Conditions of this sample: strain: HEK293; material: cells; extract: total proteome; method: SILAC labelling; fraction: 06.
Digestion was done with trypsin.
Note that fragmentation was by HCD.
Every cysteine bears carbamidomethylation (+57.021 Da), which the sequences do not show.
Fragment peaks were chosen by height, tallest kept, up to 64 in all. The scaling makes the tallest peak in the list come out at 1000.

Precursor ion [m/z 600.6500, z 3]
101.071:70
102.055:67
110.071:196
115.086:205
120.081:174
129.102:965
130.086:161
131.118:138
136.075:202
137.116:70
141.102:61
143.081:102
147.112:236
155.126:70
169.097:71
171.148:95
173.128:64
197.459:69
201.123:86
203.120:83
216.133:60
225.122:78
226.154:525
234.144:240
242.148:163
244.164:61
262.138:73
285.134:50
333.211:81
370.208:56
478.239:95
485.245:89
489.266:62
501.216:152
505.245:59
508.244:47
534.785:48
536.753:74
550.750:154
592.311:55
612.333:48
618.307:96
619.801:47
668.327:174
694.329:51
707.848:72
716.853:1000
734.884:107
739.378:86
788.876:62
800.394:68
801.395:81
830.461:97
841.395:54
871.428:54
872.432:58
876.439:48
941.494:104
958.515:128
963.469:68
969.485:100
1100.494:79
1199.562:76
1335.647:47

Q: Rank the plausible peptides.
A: AAPKPPFQSHFCVVSK
ID confidence: probable

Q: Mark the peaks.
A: imm(Q) (101.071), imm(H) (110.071), a(2) (115.086), imm(F) (120.081), y(1)-H2O (129.102), y(1)-NH3 (130.086), b(2) (143.081), y(1) (147.112), y(2)-H2O (216.133), y(2) (234.144), y(3) (333.211), y(5) (592.311), y(10)++ (619.801), y(11)++ (668.327), internal-PPFQSH (694.329), y(12)-H2O++ (707.848), y(12)++ (716.853), y(6) (739.378), y(7) (876.439), y(8) (963.469), y(11) (1335.647)

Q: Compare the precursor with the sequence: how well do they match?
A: m/z calculated: 600.6469. Resulting error: +5.2 ppm.

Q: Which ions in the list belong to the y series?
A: y1, y2, y3, y5, y6, y7, y8, y10, y11 and y12.

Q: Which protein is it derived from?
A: DNA polymerase alpha catalytic subunit (POLA1, P09884), residues 573 to 588.